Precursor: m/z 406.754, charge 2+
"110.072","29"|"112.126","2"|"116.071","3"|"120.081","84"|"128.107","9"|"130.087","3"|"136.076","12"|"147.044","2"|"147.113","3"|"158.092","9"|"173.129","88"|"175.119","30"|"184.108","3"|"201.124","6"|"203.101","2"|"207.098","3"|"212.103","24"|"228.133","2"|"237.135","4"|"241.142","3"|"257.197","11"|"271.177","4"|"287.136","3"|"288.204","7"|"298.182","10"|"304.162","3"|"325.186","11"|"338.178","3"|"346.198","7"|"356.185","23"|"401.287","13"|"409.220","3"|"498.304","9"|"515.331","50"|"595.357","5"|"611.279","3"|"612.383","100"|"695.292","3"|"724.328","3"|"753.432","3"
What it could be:
  SIPNIIR (confidence 99%)
Elemental formula: C36H65N11O10
Theoretical neutral mass: 811.4916 Da
Intensity explained: 61%
Bond coverage: 5 of 6
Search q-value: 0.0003
From protein: Pallilysin beta barrel domain-containing protein (TPE_0045, S5ZX21)
Precursor neutral mass: 811.493 Da
Annotated peaks:
y1-NH3+ 158.092
a2+ 173.129
y1+ 175.119
int(PN-CO) 184.108
b2+ 201.124
int(PN) 212.103
int(NI) 228.133
y2-NH3+ 271.177
y2+ 288.204
int(IPN) 325.186
y3+ 401.287
y4-NH3+ 498.304
y4+ 515.331
y5-NH3+ 595.357
y5+ 612.383

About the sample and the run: Experimental condition: organism: Treponema pedis; material: cell pellet. The sample was digested using trypsin. Measurements were performed with Q Exactive as the instrument.